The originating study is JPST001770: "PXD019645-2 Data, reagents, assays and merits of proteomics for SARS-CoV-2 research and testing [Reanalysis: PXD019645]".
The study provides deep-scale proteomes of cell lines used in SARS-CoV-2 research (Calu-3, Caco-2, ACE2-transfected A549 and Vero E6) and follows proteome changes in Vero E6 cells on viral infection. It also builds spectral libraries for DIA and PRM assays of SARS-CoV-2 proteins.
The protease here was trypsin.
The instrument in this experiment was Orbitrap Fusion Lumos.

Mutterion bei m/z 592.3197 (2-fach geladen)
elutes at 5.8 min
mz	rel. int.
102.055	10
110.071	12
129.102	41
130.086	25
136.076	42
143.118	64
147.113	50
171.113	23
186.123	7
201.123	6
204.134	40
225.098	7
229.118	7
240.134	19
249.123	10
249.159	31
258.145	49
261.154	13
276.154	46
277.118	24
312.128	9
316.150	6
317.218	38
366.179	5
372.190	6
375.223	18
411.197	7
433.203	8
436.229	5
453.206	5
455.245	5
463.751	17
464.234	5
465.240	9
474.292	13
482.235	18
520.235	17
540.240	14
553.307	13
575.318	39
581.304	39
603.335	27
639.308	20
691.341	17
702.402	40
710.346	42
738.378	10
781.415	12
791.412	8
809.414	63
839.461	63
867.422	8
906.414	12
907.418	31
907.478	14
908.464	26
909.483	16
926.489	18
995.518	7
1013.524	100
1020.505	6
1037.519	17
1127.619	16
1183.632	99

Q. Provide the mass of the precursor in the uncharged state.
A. By the relation M = (m/z − 1.00728) × 2, M is 1182.625 Da.

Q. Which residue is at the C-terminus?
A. The residue is lysine (K).

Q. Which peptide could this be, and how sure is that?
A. GLSSHVEVVEK
ID confidence: very high
Not ruled out: nothing close

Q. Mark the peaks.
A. 102.055 is imm E, 110.071 is imm H, 129.102 is y1-H2O, 130.086 is y1-NH3, 143.118 is a2, 147.113 is y1, 171.113 is b2, 201.123 is int LS, 225.098 is int SH, 229.118 is int VE, 240.134 is b3-H2O, 258.145 is b3, 276.154 is y2, 312.128 is int SSH, 366.179 is int HVE, 375.223 is y3, 411.197 is int SSHV, 453.206 is int SHVE, 463.751 is y8^2, 474.292 is y4, 482.235 is b5, 553.307 is a6, 581.304 is b6, 603.335 is y5, 702.402 is y6, 710.346 is b7, 781.415 is a8, 809.414 is b8, 839.461 is y7, 926.489 is y8, 995.518 is y9-H2O, 1013.524 is y9, 1037.519 is b10, 1183.632 is p

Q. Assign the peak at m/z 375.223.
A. The ion y3 gives the peak at m/z 375.223; it corresponds to the last 3 residues (VEK), charge 1+.

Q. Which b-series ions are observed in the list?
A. b2, b3, b5, b6, b7, b8 and b10.

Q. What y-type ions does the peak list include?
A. y1, y2, y3, y4, y5, y6, y7, y8 and y9.

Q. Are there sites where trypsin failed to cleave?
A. No site was missed.